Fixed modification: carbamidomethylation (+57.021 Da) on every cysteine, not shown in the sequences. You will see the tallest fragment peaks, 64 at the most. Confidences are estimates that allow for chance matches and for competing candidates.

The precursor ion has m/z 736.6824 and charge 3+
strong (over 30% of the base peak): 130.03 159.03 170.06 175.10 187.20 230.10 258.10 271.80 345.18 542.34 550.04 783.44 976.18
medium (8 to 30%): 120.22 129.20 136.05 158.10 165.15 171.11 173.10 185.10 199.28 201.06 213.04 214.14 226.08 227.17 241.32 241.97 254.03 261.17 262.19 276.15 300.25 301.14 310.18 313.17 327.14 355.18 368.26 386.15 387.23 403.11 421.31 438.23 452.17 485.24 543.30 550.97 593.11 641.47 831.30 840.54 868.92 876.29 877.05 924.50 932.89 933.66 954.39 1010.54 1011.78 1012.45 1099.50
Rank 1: WASLADSYTDAGLAEDGPGRR
Estimated probability: 90%
Mods: none; Calculated mass: 2207.0243 Da; Precursor error: +0.5 ppm; Bonds covered: 8 of 20; Organism: Rattus norvegicus; Neutral mass: 2207.025 Da; Residues the ladder does not order: L4-A5, D6-D10, A11-D16, P18-R20
Assigned peaks: 136.05 (Imm-Y); 158.10 (y1-NH3); 159.03 (Imm-W); 175.10 (y1); 230.10 (a2); 258.10 (b2); 271.80 (y5(2+)); 313.17 (y2-H2O); 327.14 (b3-H2O); 345.18 (b3); 485.24 (y4); 542.34 (y5); 543.30 (y5 M+1); 550.04 (y11(2+)); 840.54 (y16(2+)); 876.29 (y17(2+) or b8-H2O); 932.89 (y18(2+)); 976.18 (y19(2+)); 1011.78 (y20(2+))

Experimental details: Derived from Rattus norvegicus. Sample details: material: cortical neuron lysate; time: 7 days in vitro; extract: GST-14-3-3 epsilon pull-down. Protease for the digest: trypsin. Spectra were acquired on Orbitrap Fusion. The fragment scans are low resolution (about ±0.5 m/z).